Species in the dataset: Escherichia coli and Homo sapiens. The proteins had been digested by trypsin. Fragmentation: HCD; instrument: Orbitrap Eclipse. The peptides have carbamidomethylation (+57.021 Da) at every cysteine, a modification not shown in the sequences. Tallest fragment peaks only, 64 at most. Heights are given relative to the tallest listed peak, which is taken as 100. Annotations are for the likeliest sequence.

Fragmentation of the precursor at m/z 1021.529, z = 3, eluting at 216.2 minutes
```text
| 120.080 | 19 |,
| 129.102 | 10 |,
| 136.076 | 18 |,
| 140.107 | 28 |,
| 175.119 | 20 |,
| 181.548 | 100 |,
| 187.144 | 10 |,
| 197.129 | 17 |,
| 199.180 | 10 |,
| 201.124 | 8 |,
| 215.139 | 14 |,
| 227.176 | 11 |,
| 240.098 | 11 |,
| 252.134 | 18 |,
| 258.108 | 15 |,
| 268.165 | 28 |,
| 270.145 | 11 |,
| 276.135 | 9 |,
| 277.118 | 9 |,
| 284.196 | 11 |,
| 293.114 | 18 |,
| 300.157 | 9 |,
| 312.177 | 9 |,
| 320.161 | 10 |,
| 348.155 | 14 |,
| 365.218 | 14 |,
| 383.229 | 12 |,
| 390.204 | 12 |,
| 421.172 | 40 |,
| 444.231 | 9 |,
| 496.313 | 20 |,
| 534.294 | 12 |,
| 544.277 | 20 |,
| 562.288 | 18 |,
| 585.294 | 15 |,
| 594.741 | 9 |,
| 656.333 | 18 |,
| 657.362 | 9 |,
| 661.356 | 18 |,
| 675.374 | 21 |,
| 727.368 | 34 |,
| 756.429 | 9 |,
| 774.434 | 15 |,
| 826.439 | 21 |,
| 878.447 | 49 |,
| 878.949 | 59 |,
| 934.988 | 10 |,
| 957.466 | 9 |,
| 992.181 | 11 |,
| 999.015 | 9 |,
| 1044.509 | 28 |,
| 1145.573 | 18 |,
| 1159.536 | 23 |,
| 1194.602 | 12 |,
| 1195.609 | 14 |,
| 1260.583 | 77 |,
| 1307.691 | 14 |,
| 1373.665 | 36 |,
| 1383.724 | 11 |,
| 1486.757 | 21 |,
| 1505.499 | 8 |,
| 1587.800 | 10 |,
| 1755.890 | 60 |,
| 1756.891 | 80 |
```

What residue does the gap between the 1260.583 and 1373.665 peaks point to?
Delta = 113.082; match: leucine or isoleucine (L/I) (residue mass 113.084).

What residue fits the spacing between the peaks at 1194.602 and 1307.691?
The gap amounts to 113.089; the matching residue is leucine or isoleucine (L/I) at residue mass 113.084.

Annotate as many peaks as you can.
y(1)+ +R (175.119), y(2)+ +H (312.177), y(5)+ +AMA (585.294), y(6)+ +A (656.333), y(7)+ +A (727.368), y(8)+ +V (826.439), y(9)+ +M (957.466), y(10)+ +S (1044.509), y(11)+ +D (1159.536), y(12)+ +T (1260.583), y(13)+ +I (1373.665), y(14)+ +L (1486.757), y(15)+ +T (1587.800), y(17)+ +PA (1755.890), y(17)++ (878.447), y(18)++ +I (934.988), y(19)++ +Q (999.015), b(2)+ +LT (215.139), b(5)+ +AFE (562.288), b(6)+ +L (675.374), b(7)+ +V (774.434), b(10)+ +YEQ (1194.602), b(11)+ +I (1307.691), y(6)-NH3++ (320.161), b(2)-H2O+ (197.129), b(3)-H2O+ (268.165), b(5)-H2O+ (544.277), b(6)-H2O+ (657.362), b(7)-H2O+ (756.429), a(2)+ (187.144), a(5)+ (534.294), int. LI-CO (199.180), int. LI (227.176), int. EQ-H2O (240.098), int. PAT-H2O (252.134), int. EQ (258.108), int. PAT (270.145), int. FE (277.118), int. YE (293.114), int. AFE (348.155), int. IPAT (383.229), int. FEL (390.204), int. YEQ (421.172), int. PATLI (496.313), immonium F (120.080), immonium Y (136.076), y(17)++ M+1 (878.949), b(10)+ M+1 (1195.609), y(17)+ M+1 (1756.891)

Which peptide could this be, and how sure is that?
- LTAFELVYEQIPATLITDSMVAAAMAHR (0.99)

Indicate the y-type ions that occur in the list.
y1, y2, y5, y6, y7, y8, y9, y10, y11, y12, y13, y14, y15, y17, y18 and y19.